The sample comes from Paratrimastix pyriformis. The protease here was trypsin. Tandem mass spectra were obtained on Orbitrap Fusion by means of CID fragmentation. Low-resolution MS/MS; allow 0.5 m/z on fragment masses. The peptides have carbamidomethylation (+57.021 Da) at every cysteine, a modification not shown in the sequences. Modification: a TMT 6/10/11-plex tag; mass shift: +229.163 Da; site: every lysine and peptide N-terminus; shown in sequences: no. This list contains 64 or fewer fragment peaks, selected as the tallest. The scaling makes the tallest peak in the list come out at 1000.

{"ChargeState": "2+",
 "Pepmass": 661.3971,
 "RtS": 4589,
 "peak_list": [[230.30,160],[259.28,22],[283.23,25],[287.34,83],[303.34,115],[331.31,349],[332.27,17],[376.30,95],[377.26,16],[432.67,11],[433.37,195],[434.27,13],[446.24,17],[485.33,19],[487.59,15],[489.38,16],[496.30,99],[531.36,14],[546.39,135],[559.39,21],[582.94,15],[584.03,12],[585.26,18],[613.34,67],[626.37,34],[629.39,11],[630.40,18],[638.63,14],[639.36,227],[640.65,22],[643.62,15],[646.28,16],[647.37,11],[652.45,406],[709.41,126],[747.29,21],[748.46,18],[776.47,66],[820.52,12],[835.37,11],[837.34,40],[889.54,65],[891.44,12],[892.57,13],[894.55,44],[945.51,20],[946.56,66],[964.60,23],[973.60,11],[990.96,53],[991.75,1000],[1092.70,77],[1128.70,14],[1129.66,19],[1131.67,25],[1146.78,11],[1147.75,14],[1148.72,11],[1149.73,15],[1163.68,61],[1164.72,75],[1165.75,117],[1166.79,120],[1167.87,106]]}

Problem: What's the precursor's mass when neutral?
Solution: From (m/z − 1.00728) × 2 we get 1320.780 Da.

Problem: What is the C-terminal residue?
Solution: It is lysine (K).

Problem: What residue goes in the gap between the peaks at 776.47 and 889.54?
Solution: The observed gap, 113.07, agrees with the residue mass of leucine or isoleucine (L/I), 113.08.

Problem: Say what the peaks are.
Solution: 376.30 = y1 +K, 433.37 = y2 +G, 546.39 = y3 +L, 709.41 = y4 +Y, 894.55 = y6 +GQ, 991.75 = y7 +P, 496.30 = y7 2+, 331.31 = b1 +T, 613.34 = b4 +PGQ, 776.47 = b5 +Y, 889.54 = b6 +L, 946.56 = b7 +G, 303.34 = a1, 652.45 = p-H2O 2+, 377.26 = y1 iso1, 434.27 = y2 iso1

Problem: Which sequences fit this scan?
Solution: TPGQYLGK
Confidence in the match: 99%

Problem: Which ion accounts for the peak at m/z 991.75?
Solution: m/z 991.75 = y7; the last 7 residues (PGQYLGK), charge 1+.

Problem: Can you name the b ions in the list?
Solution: b1, b4, b5, b6 and b7.

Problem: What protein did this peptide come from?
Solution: RRM domain-containing protein (PAPYR_6800, A0ABQ8UEJ0), residues 522 to 529.